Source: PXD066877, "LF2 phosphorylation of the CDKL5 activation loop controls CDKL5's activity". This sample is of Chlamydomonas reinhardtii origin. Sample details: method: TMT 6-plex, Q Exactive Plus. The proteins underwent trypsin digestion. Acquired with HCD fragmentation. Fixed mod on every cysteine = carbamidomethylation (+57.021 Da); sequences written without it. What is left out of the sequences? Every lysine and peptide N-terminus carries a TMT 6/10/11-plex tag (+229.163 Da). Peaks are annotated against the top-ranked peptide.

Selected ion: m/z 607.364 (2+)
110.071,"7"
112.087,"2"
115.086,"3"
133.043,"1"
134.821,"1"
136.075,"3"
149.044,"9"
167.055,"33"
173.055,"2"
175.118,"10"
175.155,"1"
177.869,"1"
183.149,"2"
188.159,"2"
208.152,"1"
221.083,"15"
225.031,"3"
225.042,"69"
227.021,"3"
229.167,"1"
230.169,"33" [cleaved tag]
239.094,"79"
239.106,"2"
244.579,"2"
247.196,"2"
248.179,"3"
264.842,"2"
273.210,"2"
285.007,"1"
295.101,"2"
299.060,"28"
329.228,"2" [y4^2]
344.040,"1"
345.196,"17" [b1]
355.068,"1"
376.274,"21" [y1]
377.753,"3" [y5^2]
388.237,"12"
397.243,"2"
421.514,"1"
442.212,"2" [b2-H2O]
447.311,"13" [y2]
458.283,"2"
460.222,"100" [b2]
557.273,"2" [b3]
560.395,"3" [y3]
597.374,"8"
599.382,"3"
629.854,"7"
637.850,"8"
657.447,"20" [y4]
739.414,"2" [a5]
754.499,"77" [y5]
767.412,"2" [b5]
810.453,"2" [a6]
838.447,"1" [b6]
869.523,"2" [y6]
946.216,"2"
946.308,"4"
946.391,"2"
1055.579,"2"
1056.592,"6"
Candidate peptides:
* DDPPLAK, confident, 99%
Mods: only the fixed ones
Formula: C49[13C]8H94N10[15N]2O16
Monoisotopic mass: 1212.7120 Da
Order not fixed by the main ion series: none